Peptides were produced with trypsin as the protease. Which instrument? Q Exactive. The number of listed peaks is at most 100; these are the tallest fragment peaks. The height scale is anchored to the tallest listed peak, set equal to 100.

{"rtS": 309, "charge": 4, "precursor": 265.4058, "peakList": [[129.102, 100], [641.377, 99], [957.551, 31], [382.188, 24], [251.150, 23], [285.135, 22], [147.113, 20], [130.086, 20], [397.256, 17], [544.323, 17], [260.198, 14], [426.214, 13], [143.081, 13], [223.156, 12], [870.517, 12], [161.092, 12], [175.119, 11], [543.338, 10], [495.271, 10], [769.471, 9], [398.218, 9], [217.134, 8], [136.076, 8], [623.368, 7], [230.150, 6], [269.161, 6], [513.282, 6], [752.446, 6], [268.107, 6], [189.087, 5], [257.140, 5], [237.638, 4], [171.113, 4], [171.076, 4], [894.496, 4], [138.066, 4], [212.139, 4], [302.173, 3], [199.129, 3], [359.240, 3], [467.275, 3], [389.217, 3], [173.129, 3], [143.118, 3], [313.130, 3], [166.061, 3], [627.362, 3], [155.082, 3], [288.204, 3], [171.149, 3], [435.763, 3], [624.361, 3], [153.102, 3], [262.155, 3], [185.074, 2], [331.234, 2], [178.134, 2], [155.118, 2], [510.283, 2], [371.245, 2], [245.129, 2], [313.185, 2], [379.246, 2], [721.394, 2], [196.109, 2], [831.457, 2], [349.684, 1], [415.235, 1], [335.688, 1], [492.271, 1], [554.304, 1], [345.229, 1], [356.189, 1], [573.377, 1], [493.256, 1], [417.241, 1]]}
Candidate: TSTKPFHLK
Match confidence: almost certain
Competing matches: none found
Modified residues: none
Intensity explained: 74%
Backbone bonds with an ion: 8 of 8
Precursor neutral mass: 1057.594 Da
Stretches of unproven order: none
Peak assignments: 147.11 [y1]; 260.20 [y2]; 397.26 [y3]; 199.13 [y3 2+]; 544.32 [y4]; 641.38 [y5]; 769.47 [y6]; 870.52 [y7]; 435.76 [y7 2+]; 957.55 [y8]; 189.09 [b2]; 129.10 [y1-H2O]; 130.09 [y1-NH3]; 379.25 [y3-H2O]; 752.45 [y6-NH3]; 171.08 [b2-H2O]; 161.09 [a2]; 212.14 [internal-TK-H2O]; 217.13 [internal-PF-CO]; 223.16 [internal-HL-CO]; 230.15 [internal-TK]; 245.13 [internal-PF]; 251.15 [internal-HL]; 257.14 [internal-FH-CO]; 285.14 [internal-FH]; 382.19 [internal-PFH]; 398.22 [internal-FHL]; 495.27 [internal-PFHL]; 510.28 [internal-KPFH]